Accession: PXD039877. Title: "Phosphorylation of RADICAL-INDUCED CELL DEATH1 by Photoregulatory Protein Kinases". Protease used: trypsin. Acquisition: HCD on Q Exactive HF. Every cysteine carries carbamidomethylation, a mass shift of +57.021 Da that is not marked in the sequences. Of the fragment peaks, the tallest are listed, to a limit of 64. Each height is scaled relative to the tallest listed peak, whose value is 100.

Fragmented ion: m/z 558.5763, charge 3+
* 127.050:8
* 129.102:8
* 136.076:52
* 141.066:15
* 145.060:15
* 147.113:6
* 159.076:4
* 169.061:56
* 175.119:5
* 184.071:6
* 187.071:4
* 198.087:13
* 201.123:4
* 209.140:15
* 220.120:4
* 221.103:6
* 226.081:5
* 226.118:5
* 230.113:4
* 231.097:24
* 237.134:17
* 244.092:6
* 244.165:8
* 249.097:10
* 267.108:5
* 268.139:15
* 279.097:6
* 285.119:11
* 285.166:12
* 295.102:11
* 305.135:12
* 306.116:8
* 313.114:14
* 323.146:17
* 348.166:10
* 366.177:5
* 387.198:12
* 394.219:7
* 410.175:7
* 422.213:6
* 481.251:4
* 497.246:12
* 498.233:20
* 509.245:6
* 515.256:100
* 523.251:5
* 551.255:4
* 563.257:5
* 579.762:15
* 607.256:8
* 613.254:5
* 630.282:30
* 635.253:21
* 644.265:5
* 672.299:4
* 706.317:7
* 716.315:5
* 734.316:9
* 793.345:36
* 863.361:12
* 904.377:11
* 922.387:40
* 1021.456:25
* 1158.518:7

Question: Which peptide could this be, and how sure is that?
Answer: EGGSGQHVEYDQRPD
Probability correct: 0.99

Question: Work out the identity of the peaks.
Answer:
127.050  int GS-H2O
136.076  Imm-Y
145.060  int GS
159.076  a2
169.061  b2-H2O
187.071  b2
209.140  int HV-CO
226.081  b3-H2O
231.097  y2
237.134  int HV
244.092  b3
279.097  int YD
285.166  int QR
313.114  b4-H2O
323.146  int GQH
348.166  int HVE-H2O
366.177  int HVE
387.198  y3
410.175  int SGQH
422.213  int GQHV
497.246  y4-H2O
498.233  y4-NH3
515.256  y4
563.257  int YDQR
579.762  y9(2+)
613.254  y5-NH3
630.282  y5
635.253  b7-H2O
644.265  b12(2+)
672.299  y11(2+)
734.316  b8-H2O
793.345  y6
863.361  b9-H2O
904.377  y7-H2O
922.387  y7
1021.456  y8
1158.518  y9

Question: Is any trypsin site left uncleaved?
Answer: Count: 0.